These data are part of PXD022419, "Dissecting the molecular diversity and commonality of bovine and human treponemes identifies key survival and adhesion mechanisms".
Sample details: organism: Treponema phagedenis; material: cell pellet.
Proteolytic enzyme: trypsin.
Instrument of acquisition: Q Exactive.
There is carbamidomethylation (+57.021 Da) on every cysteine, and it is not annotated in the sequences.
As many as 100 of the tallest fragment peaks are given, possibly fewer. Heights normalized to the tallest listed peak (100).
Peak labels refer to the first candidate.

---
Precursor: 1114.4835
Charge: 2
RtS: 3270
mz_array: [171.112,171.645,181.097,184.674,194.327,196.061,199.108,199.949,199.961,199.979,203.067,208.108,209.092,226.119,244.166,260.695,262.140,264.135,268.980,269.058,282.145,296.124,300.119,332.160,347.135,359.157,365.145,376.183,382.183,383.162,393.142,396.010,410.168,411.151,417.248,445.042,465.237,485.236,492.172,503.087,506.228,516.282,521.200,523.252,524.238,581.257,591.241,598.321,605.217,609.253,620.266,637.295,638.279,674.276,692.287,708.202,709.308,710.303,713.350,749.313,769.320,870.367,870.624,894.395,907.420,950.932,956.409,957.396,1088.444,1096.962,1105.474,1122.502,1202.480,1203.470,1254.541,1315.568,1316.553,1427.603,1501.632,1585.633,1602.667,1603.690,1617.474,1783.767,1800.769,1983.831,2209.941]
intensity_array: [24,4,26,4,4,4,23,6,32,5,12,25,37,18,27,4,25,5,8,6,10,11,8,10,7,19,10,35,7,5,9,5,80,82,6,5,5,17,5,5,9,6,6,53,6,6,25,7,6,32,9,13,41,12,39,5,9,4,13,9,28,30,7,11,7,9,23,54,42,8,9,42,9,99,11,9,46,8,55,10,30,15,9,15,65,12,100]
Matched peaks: PT-28 internal (171.112), PT-18 internal (181.097), PT internal (199.108), SD internal (203.067), b2-18 (208.108), b2-17 (209.092), b2 (226.119), y2 (262.140), b3-17 (296.124), PSD internal (300.119), y3-17 (359.157), y3 (376.183), b4-18 (410.168), b4-17 (411.151), PTTGQ internal (485.236), N[Deamidated]FND internal (492.172), y4-17 (506.228), y4 (523.252), PTTGQI internal (598.321), b6-17 (609.253), y5-18 (620.266), y5 (638.279), b7-17 (710.303), y6 (769.320), y7 (870.367), b9-18 (894.395), y8 (957.396), y9 (1088.444), prec-18^2 (1105.474), b11-18 (1122.502), y10 (1203.470), b12-17 (1254.541), y11 (1316.553), y13 (1501.632), y14 (1602.667), y16-17 (1783.767), y16 (1800.769)
Candidates:
  QPSDPTTGQIDMSTMN[Deamidated]FNDK (98%)
Mods: deamidation on N16
Precursor error: +5.2 ppm
Matched intensity: 66%
Cleavages seen: 14 of 19
Precursor neutral mass: 2226.952 Da
Residues whose order the peaks leave open: Q1-P2, S3-D4, P5-T6, G8-Q9, D19-K20